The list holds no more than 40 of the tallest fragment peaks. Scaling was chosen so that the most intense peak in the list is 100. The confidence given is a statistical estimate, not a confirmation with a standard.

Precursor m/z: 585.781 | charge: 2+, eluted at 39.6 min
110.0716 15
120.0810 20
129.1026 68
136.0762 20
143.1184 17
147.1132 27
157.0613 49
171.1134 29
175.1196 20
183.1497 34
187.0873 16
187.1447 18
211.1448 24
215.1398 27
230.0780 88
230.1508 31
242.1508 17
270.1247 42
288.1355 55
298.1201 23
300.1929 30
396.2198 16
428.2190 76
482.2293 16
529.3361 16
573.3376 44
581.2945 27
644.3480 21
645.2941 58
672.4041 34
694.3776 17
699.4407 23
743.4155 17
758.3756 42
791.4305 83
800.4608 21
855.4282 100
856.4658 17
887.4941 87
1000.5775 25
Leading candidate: EWPLYM[Oxidation]STK (prob. 99%)
Modifications: oxidation on M6; Matched intensity: 47%; Backbone bonds with an ion: 5 of 8; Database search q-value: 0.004; Observed mass: 1169.547 Da; Order not fixed by the main ion series: E1-W2, M6-T8
Matched peaks:
129.1026 y1-H2O
136.0762 imm. Y
147.1132 y1
230.1508 y2-H2O
288.1355 a2
298.1201 b2-H2O
396.2198 y7-CH4SO^2+
428.2190 y7^2+
482.2293 y4
581.2945 y5-CH4SO
645.2941 y5
694.3776 y6-CH4SO
758.3756 y6
791.4305 y7-CH4SO
855.4282 y7

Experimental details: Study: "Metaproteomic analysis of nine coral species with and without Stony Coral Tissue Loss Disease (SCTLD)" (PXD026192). The sample: organism: Pseudodiploria clivosa; material: coral nubbin (tissue with skeleton). Proteins were proteolysed with trypsin. The measurements were made on Orbitrap Fusion Lumos.